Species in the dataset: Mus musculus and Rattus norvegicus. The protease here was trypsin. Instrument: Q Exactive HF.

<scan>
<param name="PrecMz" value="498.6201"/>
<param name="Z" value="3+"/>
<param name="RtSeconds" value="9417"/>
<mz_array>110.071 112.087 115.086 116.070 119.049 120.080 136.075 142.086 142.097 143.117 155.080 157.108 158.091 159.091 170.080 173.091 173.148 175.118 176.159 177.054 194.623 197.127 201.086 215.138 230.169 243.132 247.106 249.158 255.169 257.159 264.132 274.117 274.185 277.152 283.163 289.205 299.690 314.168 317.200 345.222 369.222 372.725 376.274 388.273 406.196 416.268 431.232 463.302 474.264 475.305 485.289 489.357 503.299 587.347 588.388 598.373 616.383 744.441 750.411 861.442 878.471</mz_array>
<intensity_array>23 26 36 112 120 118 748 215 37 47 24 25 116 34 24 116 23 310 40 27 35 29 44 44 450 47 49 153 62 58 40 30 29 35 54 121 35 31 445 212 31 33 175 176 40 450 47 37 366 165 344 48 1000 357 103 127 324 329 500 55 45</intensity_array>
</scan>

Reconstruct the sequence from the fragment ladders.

With a charge of 3+, the precursor at m/z 498.6201 amounts to 1492.838 Da as a neutral molecule.

Reading the y ions from the C-terminus, with water plus a proton (19.018) as the start:
y1 175.118: +156.100 = R
y2 274.185: +99.067 = V
y3 345.222: +71.037 = A
y4 474.264: +129.042 = E
y5 587.347: +113.083 = L/I
y6 750.411: +163.064 = Y
y7 878.471: +128.060 = Q
From the end of the y ladder to the whole peptide (MH+): 615.37 = an unassigned stretch

Reading from the N-terminal end, the b series starts at a proton (1.007):
b1 317.200: +316.193 = S with the terminal +229.16
b2 416.268: +99.068 = V
b3 503.299: +87.031 = S
b4 616.383: +113.084 = L/I
b5 744.441: +128.058 = Q

For the matched peptide, [TMT6plex]-SVSIQYLEAVR, the calculated mass is 1492.845 Da. Caveat: nothing in these steps tells L from I.

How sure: confident
Fragment assignments: 503.299 b3; 136.075 imm Y; 750.411 y6; 230.169 cleaved tag; 416.268 b2; 317.200 b1; 474.264 y4; 587.347 y5; 485.289 b3-H2O; 744.441 b5; 616.383 b4; 175.118 y1; 345.222 y3; 388.273 a2; 475.305 a3; 249.158 int. YL-CO; 598.373 b4-H2O; 289.205 a1; 158.091 y1-NH3; 173.091 int. EA-CO; 588.388 a4; 257.159 y2-NH3; 861.442 y7-NH3; 243.132 int. LE; 878.471 y7; 201.086 int. EA; 215.138 int. LE-CO; 406.196 int. YLE; 277.152 int. YL; 314.168 int. LEA; 274.185 y2; 112.087 imm R-NH3; 157.108 y1-H2O